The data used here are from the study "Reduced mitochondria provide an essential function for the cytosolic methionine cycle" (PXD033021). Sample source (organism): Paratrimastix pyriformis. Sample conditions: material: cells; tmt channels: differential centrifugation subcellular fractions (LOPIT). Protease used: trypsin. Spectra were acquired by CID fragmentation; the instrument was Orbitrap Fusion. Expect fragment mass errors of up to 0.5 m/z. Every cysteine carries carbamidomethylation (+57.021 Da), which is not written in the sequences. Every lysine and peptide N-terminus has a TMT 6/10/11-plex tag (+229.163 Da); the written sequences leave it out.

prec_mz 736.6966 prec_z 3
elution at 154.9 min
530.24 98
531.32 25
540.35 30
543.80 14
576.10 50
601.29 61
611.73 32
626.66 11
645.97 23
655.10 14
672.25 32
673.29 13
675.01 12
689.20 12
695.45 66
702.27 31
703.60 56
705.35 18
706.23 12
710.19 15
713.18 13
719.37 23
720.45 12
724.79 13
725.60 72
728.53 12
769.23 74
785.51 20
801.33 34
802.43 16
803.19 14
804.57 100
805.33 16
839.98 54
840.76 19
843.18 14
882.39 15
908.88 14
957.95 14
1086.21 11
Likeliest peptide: DFGWFFGSSYLAAPNGSR 90%
PTMs: only the fixed ones; Explained intensity: 43%; Source protein: Beta-alanine synthase (PAPYR_7641, A0ABQ8UCJ0); Observed mass: 2207.068 Da
Explained peaks:
530.24 98 y5
531.32 25 y5 13C
540.35 30 none
543.80 14 none
576.10 50 none
601.29 61 y6
611.73 32 none
626.66 11 none
645.97 23 none
655.10 14 none
672.25 32 y7
673.29 13 y7 13C
675.01 12 none
689.20 12 none
695.45 66 none
702.27 31 none
703.60 56 none
705.35 18 none
706.23 12 none
710.19 15 none
713.18 13 none
719.37 23 none
720.45 12 none
724.79 13 none
725.60 72 none
728.53 12 y14-H2O(2+)
769.23 74 b11(2+)
785.51 20 y8
801.33 34 none
802.43 16 none
803.19 14 none
804.57 100 b12(2+)
805.33 16 none
839.98 54 b13(2+)
840.76 19 none
843.18 14 none
882.39 15 b5
908.88 14 none
957.95 14 none
1086.21 11 none